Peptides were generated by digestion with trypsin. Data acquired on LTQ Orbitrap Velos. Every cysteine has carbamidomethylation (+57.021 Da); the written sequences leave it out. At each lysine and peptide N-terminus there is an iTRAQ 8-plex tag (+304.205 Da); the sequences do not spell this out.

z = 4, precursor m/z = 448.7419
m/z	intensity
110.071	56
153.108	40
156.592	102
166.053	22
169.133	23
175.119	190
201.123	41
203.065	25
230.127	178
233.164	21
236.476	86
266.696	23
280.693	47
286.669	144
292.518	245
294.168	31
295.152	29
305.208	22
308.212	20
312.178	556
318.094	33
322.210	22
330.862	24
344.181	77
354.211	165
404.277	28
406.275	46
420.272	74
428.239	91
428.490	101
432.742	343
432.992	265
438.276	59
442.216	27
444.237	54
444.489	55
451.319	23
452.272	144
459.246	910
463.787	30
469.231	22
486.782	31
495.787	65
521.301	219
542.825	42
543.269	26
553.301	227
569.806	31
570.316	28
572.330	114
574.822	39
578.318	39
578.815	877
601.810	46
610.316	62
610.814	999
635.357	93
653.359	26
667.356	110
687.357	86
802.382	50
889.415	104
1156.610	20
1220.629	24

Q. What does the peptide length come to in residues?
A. Peptide length = 12 residues.

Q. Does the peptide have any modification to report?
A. Yes, it is modified: oxidation on M3.

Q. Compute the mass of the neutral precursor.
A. The expression (m/z − 1.00728) × 4 evaluates to 1790.938 Da.

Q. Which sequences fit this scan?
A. VRM(ox)PVSDDLFHR
Conf.: 0.99
Close rivals: n/a

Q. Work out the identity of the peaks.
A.
175.12: y1
312.18: y2
156.59: y2(2+)
459.25: y3
230.13: y3(2+)
572.33: y4
286.67: y4(2+)
687.36: y5
344.18: y5(2+)
802.38: y6
889.42: y7
543.27: y9(2+)
404.28: b1
280.69: b2(2+)
354.21: b3(2+)
452.27: b5(2+)
495.79: b6(2+)
553.30: b7(2+)
1220.63: b8
610.81: b8(2+)
667.36: b9(2+)
294.17: y2-H2O
295.15: y2-NH3
442.22: y3-NH3
486.78: b6-H2O(2+)
601.81: b8-H2O(2+)
432.74: prec-CH4SO(4+)
444.24: prec-H2O(4+)
444.49: prec-NH3(4+)
203.07: int SD
318.09: int SDD
110.07: imm H
432.99: prec-CH4SO(4+) M+1

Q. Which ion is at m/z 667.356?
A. Assignment for m/z 667.356: b9(2+), i.e. the first 9 residues (VRMPVSDDL), charge 2+.